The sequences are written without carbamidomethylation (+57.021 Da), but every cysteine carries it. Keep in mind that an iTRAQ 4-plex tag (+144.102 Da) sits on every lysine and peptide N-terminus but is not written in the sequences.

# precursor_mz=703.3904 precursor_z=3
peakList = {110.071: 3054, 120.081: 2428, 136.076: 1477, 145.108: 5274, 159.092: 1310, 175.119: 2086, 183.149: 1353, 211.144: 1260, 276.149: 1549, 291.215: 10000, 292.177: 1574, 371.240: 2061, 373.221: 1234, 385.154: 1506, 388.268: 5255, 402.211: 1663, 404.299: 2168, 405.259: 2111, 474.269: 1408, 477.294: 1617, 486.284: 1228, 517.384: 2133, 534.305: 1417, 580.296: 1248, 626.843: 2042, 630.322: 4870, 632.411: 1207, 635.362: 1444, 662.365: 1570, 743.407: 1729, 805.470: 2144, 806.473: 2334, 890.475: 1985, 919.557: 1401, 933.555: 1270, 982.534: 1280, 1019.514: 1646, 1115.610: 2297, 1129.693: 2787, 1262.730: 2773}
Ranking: unassigned

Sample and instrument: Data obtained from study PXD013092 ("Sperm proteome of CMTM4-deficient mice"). The sample was sourced from Mus musculus. Experimental condition: material: sperm; itraq mix: Cmtm4 knockout and wild type. Digestion: trypsin. Mass spectrometer used: Q Exactive.